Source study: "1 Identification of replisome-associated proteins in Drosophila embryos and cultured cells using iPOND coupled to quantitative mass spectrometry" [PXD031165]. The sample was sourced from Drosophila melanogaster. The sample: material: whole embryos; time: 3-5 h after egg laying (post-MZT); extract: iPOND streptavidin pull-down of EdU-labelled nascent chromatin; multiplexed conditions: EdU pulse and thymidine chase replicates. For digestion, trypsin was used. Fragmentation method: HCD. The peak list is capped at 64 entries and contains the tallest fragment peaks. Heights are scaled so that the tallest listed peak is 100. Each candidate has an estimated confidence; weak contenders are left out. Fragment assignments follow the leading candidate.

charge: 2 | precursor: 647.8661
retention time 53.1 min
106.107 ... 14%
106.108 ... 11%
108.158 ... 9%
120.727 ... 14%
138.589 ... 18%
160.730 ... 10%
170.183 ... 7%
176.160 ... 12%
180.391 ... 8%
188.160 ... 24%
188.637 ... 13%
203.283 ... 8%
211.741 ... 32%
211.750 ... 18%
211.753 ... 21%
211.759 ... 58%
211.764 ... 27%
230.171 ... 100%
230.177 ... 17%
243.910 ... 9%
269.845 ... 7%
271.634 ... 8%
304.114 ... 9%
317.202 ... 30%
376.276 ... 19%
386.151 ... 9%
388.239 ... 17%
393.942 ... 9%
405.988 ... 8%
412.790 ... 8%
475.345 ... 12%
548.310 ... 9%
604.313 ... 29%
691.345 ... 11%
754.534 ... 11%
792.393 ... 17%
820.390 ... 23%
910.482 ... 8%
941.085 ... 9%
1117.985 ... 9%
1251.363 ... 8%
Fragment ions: {"376.276": "y1+ +K[TMT6plex]", "475.345": "y2+ +V", "317.202": "b1+ +[TMT6plex]-S", "388.239": "b2+ +A", "604.313": "b4+ +TD", "691.345": "b5+ +S", "820.390": "b6+ +E", "792.393": "a6+", "304.114": "int TDS", "230.171": "whole tag"}
Plausible peptides: {"[TMT6plex]-SATDSEVK[TMT6plex]": "99%"}
Calculated mass: 1293.7182 Da; Cleavages seen: 6 of 7; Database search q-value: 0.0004; Taxon: Drosophila melanogaster